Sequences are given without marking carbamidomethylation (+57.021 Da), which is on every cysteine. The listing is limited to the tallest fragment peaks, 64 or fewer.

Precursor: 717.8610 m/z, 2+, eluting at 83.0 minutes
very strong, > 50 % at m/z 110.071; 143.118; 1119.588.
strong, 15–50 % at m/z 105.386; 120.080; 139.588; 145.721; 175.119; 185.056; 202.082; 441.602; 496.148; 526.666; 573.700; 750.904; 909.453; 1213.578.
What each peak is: [(175.12, "y1"), (185.06, "b2-NH3"), (202.08, "b2"), (909.45, "y7"), (1119.59, "y9")]
Call: NSNPLNCYILAR (0.90)
Mods: only the fixed ones
Mass error: -0.8 ppm
Matched intensity: 37%
Cleavages seen: 4 of 11
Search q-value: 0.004
Species: Helicobacter pylori
Precursor neutral mass: 1433.707 Da

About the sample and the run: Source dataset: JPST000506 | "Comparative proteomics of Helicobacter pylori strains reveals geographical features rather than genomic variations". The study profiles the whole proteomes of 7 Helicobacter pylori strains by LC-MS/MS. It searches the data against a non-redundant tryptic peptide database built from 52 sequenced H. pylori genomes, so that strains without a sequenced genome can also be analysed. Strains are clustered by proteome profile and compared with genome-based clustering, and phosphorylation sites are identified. Sample details: organism: Helicobacter pylori. The sample was digested using trypsin.